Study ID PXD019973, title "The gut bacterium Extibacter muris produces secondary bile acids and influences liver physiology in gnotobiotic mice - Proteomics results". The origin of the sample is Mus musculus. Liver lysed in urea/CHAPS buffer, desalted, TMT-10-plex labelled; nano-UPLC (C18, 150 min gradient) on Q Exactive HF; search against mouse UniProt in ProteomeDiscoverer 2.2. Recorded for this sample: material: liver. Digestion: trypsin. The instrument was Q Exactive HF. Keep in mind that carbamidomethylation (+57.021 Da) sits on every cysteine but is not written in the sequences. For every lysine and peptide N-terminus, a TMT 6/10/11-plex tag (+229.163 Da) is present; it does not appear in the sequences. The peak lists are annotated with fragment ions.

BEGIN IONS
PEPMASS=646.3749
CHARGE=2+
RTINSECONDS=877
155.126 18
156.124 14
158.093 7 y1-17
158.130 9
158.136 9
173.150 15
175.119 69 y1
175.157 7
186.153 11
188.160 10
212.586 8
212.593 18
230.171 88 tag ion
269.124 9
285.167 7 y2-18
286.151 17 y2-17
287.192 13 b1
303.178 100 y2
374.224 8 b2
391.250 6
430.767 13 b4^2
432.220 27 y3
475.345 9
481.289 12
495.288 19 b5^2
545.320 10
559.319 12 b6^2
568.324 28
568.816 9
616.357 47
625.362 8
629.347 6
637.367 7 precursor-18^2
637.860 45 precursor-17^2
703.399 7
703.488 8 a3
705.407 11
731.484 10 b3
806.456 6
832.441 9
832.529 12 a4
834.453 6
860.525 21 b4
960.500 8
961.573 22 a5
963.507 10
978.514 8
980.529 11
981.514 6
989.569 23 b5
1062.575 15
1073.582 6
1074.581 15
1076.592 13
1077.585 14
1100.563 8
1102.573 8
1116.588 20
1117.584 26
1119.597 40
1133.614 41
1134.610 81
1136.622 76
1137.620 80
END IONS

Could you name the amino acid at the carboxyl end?
R = arginine.

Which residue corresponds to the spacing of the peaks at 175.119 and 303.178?
Observed difference: 128.059. Matching residue: glutamine (Q). Residue mass: 128.059.

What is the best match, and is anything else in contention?
GSKEEQR
Confidence: high

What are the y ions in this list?
y1, y2 and y3.

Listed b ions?
b1, b2, b3, b4, b5 and b6.

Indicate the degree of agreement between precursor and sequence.
m/z calculated: 646.3722. Resulting error: +4.2 ppm.

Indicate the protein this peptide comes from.
Mitochondrial fission 1 protein (Fis1, Q9CQ92), residues 65 to 71.